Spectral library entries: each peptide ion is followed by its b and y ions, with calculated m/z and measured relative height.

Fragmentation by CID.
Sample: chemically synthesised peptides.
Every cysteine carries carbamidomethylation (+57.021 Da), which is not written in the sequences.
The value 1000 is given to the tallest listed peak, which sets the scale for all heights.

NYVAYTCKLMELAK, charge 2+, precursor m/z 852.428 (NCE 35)
(278.114 228) b2
(331.234 164) y3
(377.182 419) b3
(448.219 107) b4
(460.277 156) y4
(547.291 73) y9^2+
(557.273 71) b9^2+
(591.317 180) y5
(611.282 149) b5
(622.794 34) b10^2+
(628.823 129) y10^2+
(664.341 429) y11^2+
(687.315 106) b11^2+
(704.401 259) y6
(712.330 71) b6
(713.875 576) y12^2+
(743.857 76) b12^2+
(779.376 101) b13^2+
(795.407 319) y13^2+
(832.496 166) y7
(872.361 15) b7
(992.527 295) y8
(1000.456 61) b8
(1093.574 790) y9
(1113.540 151) b9
(1244.580 170) b10
(1256.638 685) y10
(1327.675 1000) y11
(1373.623 182) b11
(1426.743 222) y12
(1486.707 86) b12
(1557.744 125) b13

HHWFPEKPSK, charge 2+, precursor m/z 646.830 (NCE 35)
(234.145 15) y2
(275.125 429) b2
(331.198 201) y3
(343.198 4) y6^2+
(353.166 4) b5^2+
(459.293 174) y4
(461.204 124) b3
(481.735 7) b7^2+
(509.771 18) y8^2+
(530.262 34) b8^2+
(573.778 64) b9^2+
(578.301 991) y9^2+
(588.335 14) y5
(608.273 179) b4
(685.388 275) y6
(705.326 11) b5
(832.456 409) y7
(834.368 145) b6
(962.463 195) b7
(1018.536 1000) y8
(1059.516 4) b8
(1146.548 10) b9
(1155.595 45) y9

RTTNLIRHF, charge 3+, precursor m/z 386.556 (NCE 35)
(152.076 3) y2^2+
(166.086 162) y1
(180.106 18) b3^2+
(230.127 6) y3^2+
(237.127 6) b4^2+
(258.156 14) b2
(286.669 68) y4^2+
(303.145 35) y2
(343.211 52) y5^2+
(359.204 55) b3
(400.232 12) y6^2+
(428.262 172) b7^2+
(450.756 5) y7^2+
(459.246 274) y3
(473.247 353) b4
(496.791 1000) b8^2+
(501.280 14) y8^2+
(572.330 280) y4
(586.331 174) b5
(685.414 32) y5
(699.415 13) b6
(799.457 3) y6
(855.516 21) b7
(900.505 1) y7
(1001.553 1) y8

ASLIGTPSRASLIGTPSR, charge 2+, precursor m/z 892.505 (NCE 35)
(262.151 1) y2
(272.160 6) b3
(359.204 32) y3
(385.245 9) b4
(442.253 11) b9^2+
(442.266 11) b5
(451.259 5) y9^2+
(460.251 7) y4
(517.273 53) y5
(521.288 4) b11^2+
(529.309 6) y10^2+
(543.314 4) b6
(621.352 46) y12^2+
(630.357 36) y6
(634.372 14) b13^2+
(640.366 15) b7
(662.883 33) b14^2+
(671.875 20) y13^2+
(700.386 41) y14^2+
(713.407 24) b15^2+
(727.398 33) b8
(743.441 46) y7
(756.928 38) y15^2+
(805.449 28) b17^2+
(813.470 59) y16^2+
(830.473 54) y8
(856.986 78) y17^2+
(883.500 1000) b9
(901.510 40) y9
(954.537 15) b10
(1041.569 25) b11
(1057.611 8) y10
(1144.643 8) y11
(1154.653 33) b12
(1241.696 20) y12
(1267.737 77) b13
(1324.758 33) b14
(1342.744 16) y13
(1399.765 16) y14
(1425.806 86) b15
(1512.849 3) y15
(1522.859 10) b16
(1609.891 57) b17

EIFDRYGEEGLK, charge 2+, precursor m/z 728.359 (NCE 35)
(243.134 56) b2
(260.197 52) y2
(317.218 497) y3
(390.202 26) b3
(398.198 3) y7^2+
(441.211 64) b7^2+
(446.261 574) y4
(476.248 639) y8^2+
(505.229 78) b4
(533.762 74) y9^2+
(570.254 22) b9^2+
(575.304 65) y5
(598.765 170) b10^2+
(607.296 563) y10^2+
(632.325 275) y6
(655.307 54) b11^2+
(661.330 214) b5
(663.838 937) y11^2+
(795.388 377) y7
(824.394 152) b6
(881.415 133) b7
(951.489 722) y8
(1010.458 904) b8
(1066.516 161) y9
(1139.500 827) b9
(1196.522 708) b10
(1213.585 330) y10
(1309.606 1000) b11
(1326.669 23) y11

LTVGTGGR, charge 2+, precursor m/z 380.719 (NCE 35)
(175.119 10) y1
(195.608 1) y4^2+
(215.139 464) b2
(224.119 1) y5^2+
(232.140 8) y2
(273.653 78) y6^2+
(289.162 83) y3
(314.207 20) b3
(324.177 23) y7^2+
(390.210 62) y4
(447.231 424) y5
(472.277 32) b5
(529.298 29) b6
(546.299 1000) y6
(586.320 1) b7
(647.347 58) y7

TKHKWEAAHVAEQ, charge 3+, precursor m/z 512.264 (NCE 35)
(147.076 14) y1
(184.108 1) b3^2+
(230.150 60) b2
(248.156 9) b4^2+
(276.119 22) y2
(292.145 1) y5^2+
(341.195 19) b5^2+
(347.156 8) y3
(363.182 1) y7^2+
(367.209 8) b3
(405.716 39) b6^2+
(427.704 4) y8^2+
(441.235 20) b7^2+
(446.225 13) y4
(476.754 13) b8^2+
(495.304 31) b4
(520.743 3) y9^2+
(545.283 89) b9^2+
(583.283 7) y5
(584.791 25) y10^2+
(594.817 164) b10^2+
(630.336 415) b11^2+
(653.320 431) y11^2+
(654.321 50) y6
(681.383 23) b5
(694.857 1000) b12^2+
(717.368 5) y12^2+
(725.358 17) y7
(810.426 3) b6
(854.400 7) y8
(881.463 2) b7
(952.500 3) b8
(1040.480 9) y9
(1089.559 1) b9
(1168.575 1) y10

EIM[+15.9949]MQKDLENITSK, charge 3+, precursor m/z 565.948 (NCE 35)
(224.642 5) y4^2+
(234.145 151) y2
(243.134 51) b2
(281.663 33) y5^2+
(335.193 401) y3
(346.185 77) y6^2+
(389.185 20) b6^2+
(390.169 33) b3
(402.727 93) y7^2+
(446.699 76) b7^2+
(448.277 153) y4
(460.240 44) y8^2+
(503.241 257) b8^2+
(521.210 31) b4
(524.288 614) y9^2+
(562.320 1) y5
(588.317 402) y10^2+
(624.784 24) b10^2+
(649.268 25) b5
(653.837 860) y11^2+
(681.326 33) b11^2+
(691.362 1000) y6
(727.355 583) y12^2+
(731.849 26) b12^2+
(775.365 19) b13^2+
(777.363 7) b6
(783.897 7) y13^2+
(804.446 173) y7
(892.390 23) b7
(919.473 89) y8
(1005.474 6) b8
(1047.568 4) y9
(1134.517 2) b9
(1248.560 1) b10

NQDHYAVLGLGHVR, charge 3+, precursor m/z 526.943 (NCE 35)
(175.119 48) y1
(206.127 56) y3^2+
(234.638 126) y4^2+
(243.109 55) b2
(248.101 2) b4^2+
(274.187 79) y2
(291.180 112) y5^2+
(319.690 286) y6^2+
(329.633 6) b5^2+
(358.136 42) b3
(365.151 38) b6^2+
(376.232 279) y7^2+
(411.246 205) y3
(414.685 95) b7^2+
(425.767 20) y8^2+
(461.285 37) y9^2+
(468.268 1000) y4
(471.227 73) b8^2+
(495.195 61) b4
(499.738 149) b9^2+
(542.817 62) y10^2+
(556.280 62) b10^2+
(581.352 222) y5
(584.791 23) b11^2+
(611.346 214) y11^2+
(638.373 914) y6
(653.320 95) b12^2+
(658.258 41) b5
(668.860 604) y12^2+
(702.855 109) b13^2+
(729.295 114) b6
(732.889 18) y13^2+
(751.457 245) y7
(828.363 437) b7
(850.526 26) y8
(921.563 18) y9
(941.448 121) b8
(998.469 251) b9
(1084.626 12) y10
(1111.553 19) b10
(1168.575 15) b11

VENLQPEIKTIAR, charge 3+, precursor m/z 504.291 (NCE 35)
(175.119 3) y1
(229.118 190) b2
(246.156 4) y2
(294.695 9) y5^2+
(343.161 55) b3
(351.237 36) y6^2+
(359.240 4) y3
(415.758 5) y7^2+
(456.245 52) b4
(460.288 21) y4
(464.285 368) y8^2+
(526.293 1) b9^2+
(528.314 131) y9^2+
(576.817 2) b10^2+
(584.304 170) b5
(584.856 170) y10^2+
(588.383 6) y5
(633.359 71) b11^2+
(641.878 1000) y11^2+
(668.877 1) b12^2+
(681.357 2) b6
(701.467 2) y6
(706.399 255) y12^2+
(810.399 9) b7
(830.509 1) y7
(923.483 3) b8
(927.562 22) y8
(1051.578 1) b9
(1055.621 3) y9
(1168.705 1) y10

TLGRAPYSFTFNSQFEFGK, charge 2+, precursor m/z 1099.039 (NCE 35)
(351.203 256) y3
(428.262 202) b4
(480.245 134) y4
(497.261 12) b9^2+
(499.299 389) b5
(552.261 31) y9^2+
(596.352 57) b6
(602.785 23) y10^2+
(621.319 27) b11^2+
(627.314 267) y5
(676.320 12) y11^2+
(678.341 64) b12^2+
(719.836 46) y12^2+
(721.857 37) b13^2+
(755.372 102) y6
(759.415 482) b7
(785.886 55) b14^2+
(801.367 37) y13^2+
(842.404 360) y7
(846.447 245) b8
(849.894 54) y14^2+
(859.420 89) b15^2+
(885.412 50) y15^2+
(923.942 138) b16^2+
(956.447 483) y8
(963.463 197) y16^2+
(991.973 1000) y17^2+
(993.515 804) b9
(997.476 102) b17^2+
(1025.987 143) b18^2+
(1048.515 168) y18^2+
(1103.516 57) y9
(1204.563 473) y10
(1241.631 603) b11
(1351.632 244) y11
(1355.674 631) b12
(1438.664 399) y12
(1442.706 291) b13
(1570.765 622) b14
(1601.727 60) y13
(1698.780 424) y14
(1717.833 464) b15
(1769.817 172) y15
(1846.876 955) b16
(1925.918 2) y16
(1982.940 42) y17
(1993.944 302) b17

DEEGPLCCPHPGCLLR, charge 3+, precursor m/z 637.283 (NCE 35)
(201.147 6) y3^2+
(245.077 134) b2
(281.163 1) y4^2+
(288.203 1) y2
(358.200 18) y6^2+
(374.119 87) b3
(401.287 2) y3
(426.729 17) y7^2+
(431.141 65) b4
(475.255 59) y8^2+
(528.194 3) b5
(561.318 26) y4
(598.229 6) b10^2+
(618.339 35) y5
(635.286 1) y10^2+
(641.278 1) b6
(675.266 5) b12^2+
(691.828 30) y11^2+
(715.392 57) y6
(740.354 667) y12^2+
(768.865 1000) y13^2+
(801.308 51) b7
(811.823 2) b14^2+
(833.387 500) y14^2+
(852.451 5) y7
(868.365 9) b15^2+
(897.908 3) y15^2+
(949.504 27) y8
(961.339 13) b8
(1058.392 2) b9
(1109.534 1) y9

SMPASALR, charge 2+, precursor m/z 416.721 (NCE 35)
(175.119 16) y1
(219.080 114) b2
(259.158 1) y5^2+
(288.203 4) y2
(307.685 1000) y6^2+
(316.133 4) b3
(359.240 5) y3
(373.205 6) y7^2+
(387.170 6) b4
(446.272 7) y4
(474.202 2) b5
(517.309 6) y5
(545.239 2) b6
(614.362 363) y6
(658.323 3) b7

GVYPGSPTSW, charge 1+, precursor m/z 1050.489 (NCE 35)
(292.129 1) y2
(320.160 1) b3
(393.177 2) y3
(417.213 2) b4
(474.235 4) b5
(490.230 144) y4
(561.267 23) b6
(577.262 23) y5
(634.283 3) y6
(658.320 2) b7
(731.336 1000) y7
(759.367 23) b8
(846.399 106) b9
(894.399 416) y8
(993.468 1) y9